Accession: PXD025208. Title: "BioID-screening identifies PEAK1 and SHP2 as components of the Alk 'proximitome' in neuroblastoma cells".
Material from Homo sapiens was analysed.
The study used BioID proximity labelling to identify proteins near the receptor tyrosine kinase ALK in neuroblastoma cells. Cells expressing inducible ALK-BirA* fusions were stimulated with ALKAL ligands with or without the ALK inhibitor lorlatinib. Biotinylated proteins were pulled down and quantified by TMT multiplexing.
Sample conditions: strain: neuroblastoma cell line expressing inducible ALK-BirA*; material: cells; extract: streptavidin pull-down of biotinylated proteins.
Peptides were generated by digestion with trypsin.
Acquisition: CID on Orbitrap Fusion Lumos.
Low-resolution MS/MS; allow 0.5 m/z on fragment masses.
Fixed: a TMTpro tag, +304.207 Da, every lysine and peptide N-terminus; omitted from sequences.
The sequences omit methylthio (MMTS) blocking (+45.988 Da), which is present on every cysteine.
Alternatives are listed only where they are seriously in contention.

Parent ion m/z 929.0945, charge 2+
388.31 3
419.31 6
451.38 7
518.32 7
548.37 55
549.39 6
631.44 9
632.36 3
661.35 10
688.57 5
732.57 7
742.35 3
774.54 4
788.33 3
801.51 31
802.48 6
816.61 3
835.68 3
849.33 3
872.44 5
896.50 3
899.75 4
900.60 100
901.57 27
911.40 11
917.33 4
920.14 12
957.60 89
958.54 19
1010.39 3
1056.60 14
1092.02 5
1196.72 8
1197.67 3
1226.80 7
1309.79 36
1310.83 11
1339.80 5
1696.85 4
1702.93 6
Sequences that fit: {"NVLGLVPQALPK": 0.99}
PTMs: only the fixed ones
Elemental formula: C74[13C]14H151N17[15N]4O21
Theoretical neutral mass: 1856.1744 Da
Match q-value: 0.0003
Protein: Zinc finger protein 687 (ZNF687, Q8N1G0)
Position in protein: 440-451
Interpreted peaks: 419.31 is b1, 451.38 is y1, 518.32 is b2, 548.37 is y2, 549.39 is y2 M+1, 631.44 is b3, 632.36 is b3 M+1, 661.35 is y3, 688.57 is b4, 732.57 is y4, 801.51 is b5, 802.48 is b5 M+1, 900.60 is b6, 901.57 is b6 M+1, 920.14 is precursor-H2O++, 957.60 is y6, 958.54 is y6 M+1, 1056.60 is y7, 1196.72 is b9, 1197.67 is b9 M+1, 1226.80 is y9, 1309.79 is b10, 1310.83 is b10 M+1, 1339.80 is y10